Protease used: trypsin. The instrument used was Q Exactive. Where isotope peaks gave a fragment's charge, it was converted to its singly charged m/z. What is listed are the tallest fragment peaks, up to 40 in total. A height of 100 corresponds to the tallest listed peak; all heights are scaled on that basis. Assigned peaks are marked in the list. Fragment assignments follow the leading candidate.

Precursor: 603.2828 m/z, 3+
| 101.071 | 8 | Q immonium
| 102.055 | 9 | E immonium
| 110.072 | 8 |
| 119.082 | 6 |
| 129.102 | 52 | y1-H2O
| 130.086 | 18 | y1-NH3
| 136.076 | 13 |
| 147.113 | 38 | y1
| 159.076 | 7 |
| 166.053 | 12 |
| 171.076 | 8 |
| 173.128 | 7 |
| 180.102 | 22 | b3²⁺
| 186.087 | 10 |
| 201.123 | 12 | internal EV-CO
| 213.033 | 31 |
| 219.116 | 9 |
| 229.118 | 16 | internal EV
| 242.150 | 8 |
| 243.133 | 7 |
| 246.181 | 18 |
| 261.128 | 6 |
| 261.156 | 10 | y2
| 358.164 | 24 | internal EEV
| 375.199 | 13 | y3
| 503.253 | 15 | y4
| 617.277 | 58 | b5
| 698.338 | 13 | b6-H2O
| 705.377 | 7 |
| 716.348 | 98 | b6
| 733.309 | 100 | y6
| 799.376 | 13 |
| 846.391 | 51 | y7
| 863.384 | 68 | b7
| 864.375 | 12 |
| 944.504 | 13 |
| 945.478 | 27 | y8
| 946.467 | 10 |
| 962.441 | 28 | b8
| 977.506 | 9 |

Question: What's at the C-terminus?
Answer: K = lysine.

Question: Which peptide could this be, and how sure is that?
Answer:
1) KTEEEVM[+15.9949]VLDDQNNK: 99%